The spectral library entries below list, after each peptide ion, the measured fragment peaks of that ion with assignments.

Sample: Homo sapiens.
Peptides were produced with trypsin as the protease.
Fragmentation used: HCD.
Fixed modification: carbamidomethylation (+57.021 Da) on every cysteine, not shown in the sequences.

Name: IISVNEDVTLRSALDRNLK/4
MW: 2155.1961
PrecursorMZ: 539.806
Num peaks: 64
102.055 30 Imm-E
110.072 69
114.092 51
115.087 40
120.081 115
129.102 99 y1-H2O
130.086 38 y1-NH3
136.075 60
147.113 78 y1
159.113 879 internal SV-CO
173.128 33 internal IS-CO
187.108 199 internal SV
199.180 649 a2
201.123 62 internal IS
216.097 35 internal NE-CO
227.175 169 b2
229.118 48 internal LD
244.092 50 internal NE
260.197 68 y2
267.108 32
301.151 39 internal SVN
311.171 53
335.692 114
377.156 31
395.167 49
411.187 96
508.250 224
530.341 64 y4
570.312 41
570.635 36
573.324 87
576.307 59
581.982 83 y15+++
593.354 43 y10++
603.998 31
615.004 35 y16+++
621.336 230
638.345 38 b6-H2O
643.881 129 y11++
644.019 50 y17+++
644.372 103
652.366 44
670.377 499
686.879 35
693.414 199 y12++
720.404 179
742.417 42 y13-NH3++
750.927 289 y13++
785.403 56
806.445 46 y14-H2O++
808.422 128
815.449 232 y14++
820.440 48
854.953 34
855.443 38
863.463 86 y15-H2O++
863.959 264 y15-NH3++
872.469 999 y15++
877.953 62
898.489 33
922.006 65 y16++
948.513 30
965.519 87 y17++
1214.607 28
Certainty: 0.99

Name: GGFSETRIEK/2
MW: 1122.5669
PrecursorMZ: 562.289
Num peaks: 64
101.071 312
116.070 29
120.081 999 Imm-F
129.102 138 y1-H2O
130.086 140 y1-NH3
143.081 41
147.112 224 y1
161.091 37
171.075 24
173.114 24
173.128 322
177.102 39
189.086 59
201.123 158
207.113 29 internal FS-CO
217.098 31 internal FS-H2O
218.149 36
235.107 46 internal FS
240.133 37
258.144 64 y2-H2O
262.118 89 b3
276.154 48 y2
311.175 41
329.180 60
331.139 39 b4-H2O
349.148 39 b4
368.173 25 b7++
389.227 49
398.244 125
431.733 171 y7++
453.266 154
453.761 181
496.259 44 y8-H2O++
500.281 29 internal ETRI
505.267 210 y8++
514.308 129
518.289 61
533.777 94 y9++
545.335 35 y4
553.282 143 parent-H2O++
585.345 84
646.388 222 y5
667.389 66
698.434 72
716.351 41
731.430 24
732.426 38
734.365 57
735.338 97 b7
757.412 45 y6-H2O
775.429 218 y6
795.480 842
820.418 46
833.471 35
844.453 67 y7-H2O
845.438 32 y7-NH3
848.419 40 b8
862.459 519 y7
906.506 30
923.531 64
934.524 72
977.462 166 b9
995.475 39
1009.520 40 y8
Certainty: 0.99

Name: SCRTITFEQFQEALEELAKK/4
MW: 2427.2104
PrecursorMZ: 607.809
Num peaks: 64
101.071 143 Imm-Q
102.055 148 Imm-E
120.081 999 Imm-F
129.066 66
129.102 210 y1-H2O
130.086 56 y1-NH3
147.113 112 y1
165.102 89
200.139 62 internal AK
221.128 226 internal TF-CO
231.113 69 internal TF-H2O
240.097 136 internal EQ-H2O
241.081 65
248.139 52 internal QF-CO
249.123 176 internal TF
253.113 70 b4++
258.107 167 internal EQ
275.207 112 y2
276.134 170 internal QF
277.116 108 internal FE
295.657 405
346.181 79
346.244 132 y3
351.173 72 b6-H2O++
360.181 79 b6++
387.166 122 internal FEQ-H2O
404.175 58
405.176 134 internal FEQ
410.710 56
419.715 76
424.707 52 b7-H2O++
459.327 114 y4
505.218 219 b4
516.211 60
570.816 100 y10-H2O++
571.310 150 y10-NH3++
579.821 58 y10++
588.372 144 y5
590.307 131 a5
618.302 277 b5
635.837 51
653.359 164 y11++
675.325 63
691.356 55 a6
701.338 199 b6-H2O
708.379 159 y12-H2O++
708.875 269 y12-NH3++
717.409 288 y6
717.888 68
719.347 340 b6
764.386 69
772.899 99 y13-H2O++
781.904 101 y13++
830.498 215 y7
838.420 70 a7
855.439 105 y14++
866.417 197 b7
901.533 217 y8
995.458 103 b8
1030.576 262 y9
1123.521 63 b9
1141.607 57 y10-NH3
1158.638 107 y10
1305.702 103 y11
Certainty: 0.99